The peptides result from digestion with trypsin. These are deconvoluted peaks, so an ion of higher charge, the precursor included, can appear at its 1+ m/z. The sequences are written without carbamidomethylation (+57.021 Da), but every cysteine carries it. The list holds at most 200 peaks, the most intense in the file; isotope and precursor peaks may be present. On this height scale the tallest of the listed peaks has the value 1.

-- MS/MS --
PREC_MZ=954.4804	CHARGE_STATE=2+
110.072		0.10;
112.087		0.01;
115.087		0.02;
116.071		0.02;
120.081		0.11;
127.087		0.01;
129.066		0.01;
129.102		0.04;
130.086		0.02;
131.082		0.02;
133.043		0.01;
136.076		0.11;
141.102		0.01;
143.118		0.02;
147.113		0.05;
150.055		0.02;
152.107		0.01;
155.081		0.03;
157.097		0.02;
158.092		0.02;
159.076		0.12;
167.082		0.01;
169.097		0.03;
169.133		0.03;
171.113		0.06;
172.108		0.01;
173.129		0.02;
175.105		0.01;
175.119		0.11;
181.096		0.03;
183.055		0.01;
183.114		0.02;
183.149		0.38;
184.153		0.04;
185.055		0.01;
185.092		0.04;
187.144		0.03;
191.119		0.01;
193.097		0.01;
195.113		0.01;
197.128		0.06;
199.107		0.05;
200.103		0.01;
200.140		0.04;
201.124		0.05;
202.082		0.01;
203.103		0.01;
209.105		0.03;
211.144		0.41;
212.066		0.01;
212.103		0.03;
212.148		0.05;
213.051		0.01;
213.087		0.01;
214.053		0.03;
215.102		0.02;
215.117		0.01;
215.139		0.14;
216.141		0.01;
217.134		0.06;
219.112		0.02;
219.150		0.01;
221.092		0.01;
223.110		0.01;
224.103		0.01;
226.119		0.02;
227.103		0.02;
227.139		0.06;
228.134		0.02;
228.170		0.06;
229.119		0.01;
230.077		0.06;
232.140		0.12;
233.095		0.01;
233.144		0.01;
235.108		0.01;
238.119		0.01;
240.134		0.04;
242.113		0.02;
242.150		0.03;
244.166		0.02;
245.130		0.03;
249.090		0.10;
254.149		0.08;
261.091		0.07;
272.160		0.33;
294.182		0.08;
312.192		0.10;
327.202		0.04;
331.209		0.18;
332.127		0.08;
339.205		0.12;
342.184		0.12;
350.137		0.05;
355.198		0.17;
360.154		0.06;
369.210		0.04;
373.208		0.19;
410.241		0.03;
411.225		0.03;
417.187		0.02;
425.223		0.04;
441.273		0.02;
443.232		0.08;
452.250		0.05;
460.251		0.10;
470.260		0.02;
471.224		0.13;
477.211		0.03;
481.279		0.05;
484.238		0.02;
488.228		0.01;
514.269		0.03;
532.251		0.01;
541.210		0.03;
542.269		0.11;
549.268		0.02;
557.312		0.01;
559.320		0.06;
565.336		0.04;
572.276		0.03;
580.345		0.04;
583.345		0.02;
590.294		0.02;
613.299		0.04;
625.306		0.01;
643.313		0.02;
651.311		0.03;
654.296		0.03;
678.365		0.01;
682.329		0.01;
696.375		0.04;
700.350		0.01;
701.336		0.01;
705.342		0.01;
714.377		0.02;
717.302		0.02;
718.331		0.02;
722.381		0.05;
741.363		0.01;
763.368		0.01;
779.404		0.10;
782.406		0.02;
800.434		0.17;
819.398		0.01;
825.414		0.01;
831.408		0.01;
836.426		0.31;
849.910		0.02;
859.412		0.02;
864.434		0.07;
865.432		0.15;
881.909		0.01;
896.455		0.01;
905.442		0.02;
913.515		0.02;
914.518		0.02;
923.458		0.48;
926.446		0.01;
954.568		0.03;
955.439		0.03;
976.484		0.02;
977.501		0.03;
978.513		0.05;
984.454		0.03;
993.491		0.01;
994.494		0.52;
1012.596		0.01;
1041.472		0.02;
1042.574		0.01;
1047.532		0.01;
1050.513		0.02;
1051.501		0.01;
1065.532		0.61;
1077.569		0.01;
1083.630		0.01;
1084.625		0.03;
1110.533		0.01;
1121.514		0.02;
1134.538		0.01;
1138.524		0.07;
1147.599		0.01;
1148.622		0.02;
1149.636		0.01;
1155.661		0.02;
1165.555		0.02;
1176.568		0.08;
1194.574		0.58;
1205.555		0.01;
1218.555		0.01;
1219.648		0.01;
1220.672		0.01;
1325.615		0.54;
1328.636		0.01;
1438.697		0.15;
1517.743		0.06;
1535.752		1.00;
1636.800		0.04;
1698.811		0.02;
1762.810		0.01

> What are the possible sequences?
  TGLTPLMEAASGGYVEVGR (prob. 99%)

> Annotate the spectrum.
175.12	y1
232.14	y2
331.21	y3
460.25	y4
559.32	y5
722.38	y6
779.40	y7
836.43	y8
923.46	y9
994.49	y10
1065.53	y11
1194.57	y12
1325.62	y13
1438.70	y14
1535.75	y15
1636.80	y16
159.08	b2
272.16	b3
373.21	b4
470.26	b5
583.35	b6
158.09	y1-NH3
819.40	y8-NH3
905.44	y9-H2O
976.48	y10-H2O
1176.57	y12-H2O
1517.74	y15-H2O
254.15	b3-H2O
355.20	b4-H2O
452.25	b5-H2O
565.34	b6-H2O
696.38	b7-H2O
825.41	b8-H2O
896.46	b9-H2O
131.08	a2
244.17	a3
129.10	int VG-CO
143.12	int GL-CO
157.10	int VG
171.11	int GL
181.10	int TP-H2O
183.15	int PL-CO
187.14	int LT-CO
193.10	int GY-CO
197.13	int LT-H2O
199.11	int TP
201.12	int VE-CO
202.08	int SGG
211.14	int PL
215.14	int LT
221.09	int GY
229.12	int VE
233.10	int ME-CO
245.13	int LM
261.09	int ME
294.18	int LTP-H2O
312.19	int LTP
332.13	int MEA
342.18	int PLM
369.21	int GLTP
443.23	int TPLM
471.22	int PLME
613.30	int PLMEAA
112.09	immonium R-NH3
136.08	immonium Y
184.15	int PL-CO iso1
212.15	int PL iso1
216.14	int LT iso1
233.14	y2 iso1

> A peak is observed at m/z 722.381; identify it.
The ion y6 gives the peak at m/z 722.381; it corresponds to the last 6 residues (YVEVGR), charge 1+.

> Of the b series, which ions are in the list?
b2, b3, b4, b5 and b6.